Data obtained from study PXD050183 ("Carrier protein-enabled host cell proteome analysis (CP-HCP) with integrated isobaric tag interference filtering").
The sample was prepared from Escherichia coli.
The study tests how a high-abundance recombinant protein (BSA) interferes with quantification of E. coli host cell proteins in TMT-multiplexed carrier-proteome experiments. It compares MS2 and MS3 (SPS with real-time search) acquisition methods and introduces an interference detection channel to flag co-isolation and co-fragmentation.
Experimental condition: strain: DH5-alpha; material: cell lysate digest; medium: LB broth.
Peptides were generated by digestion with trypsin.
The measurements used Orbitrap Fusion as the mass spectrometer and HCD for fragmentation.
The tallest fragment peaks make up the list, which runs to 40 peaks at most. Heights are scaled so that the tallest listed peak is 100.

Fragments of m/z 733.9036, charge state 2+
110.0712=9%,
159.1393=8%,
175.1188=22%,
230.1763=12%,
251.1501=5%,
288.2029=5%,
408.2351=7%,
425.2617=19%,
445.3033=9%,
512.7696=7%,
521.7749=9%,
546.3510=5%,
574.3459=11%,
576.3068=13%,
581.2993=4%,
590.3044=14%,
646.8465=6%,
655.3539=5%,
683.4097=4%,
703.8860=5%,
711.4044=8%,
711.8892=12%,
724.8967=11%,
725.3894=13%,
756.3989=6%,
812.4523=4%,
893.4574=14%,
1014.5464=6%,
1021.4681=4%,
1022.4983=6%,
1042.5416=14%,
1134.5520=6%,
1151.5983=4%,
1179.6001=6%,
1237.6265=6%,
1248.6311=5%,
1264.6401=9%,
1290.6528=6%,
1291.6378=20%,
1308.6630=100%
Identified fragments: 175.12 is y1, 288.20 is y2, 425.26 is y3, 655.35 is y5, 756.40 is y6, 893.46 is y7, 1022.50 is y8, 445.30 is b2, 574.35 is b3, 711.40 is b4, 812.45 is b5, 1042.54 is b7, 521.77 is b7++, 1179.60 is b8, 590.30 is b8++, 646.85 is b9++, 408.24 is y3-NH3, 512.77 is b7-H2O++, 581.30 is b8-H2O++, 546.35 is a3, 683.41 is a4, 1014.55 is a7, 1151.60 is a8, 724.90 is p-H2O++, 725.39 is p-NH3++, 251.15 is HL internal, 110.07 is Imm-H
Proposed peptides: {"SK(+229.16)EHTTEHLR": "99%"}
Molecular formula: C59[13C]4H104N19[15N]O20; Cleavages seen: 7 of 9; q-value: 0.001; Taxon: Escherichia coli; Residues the ladder does not order: S1-K2, T6-E7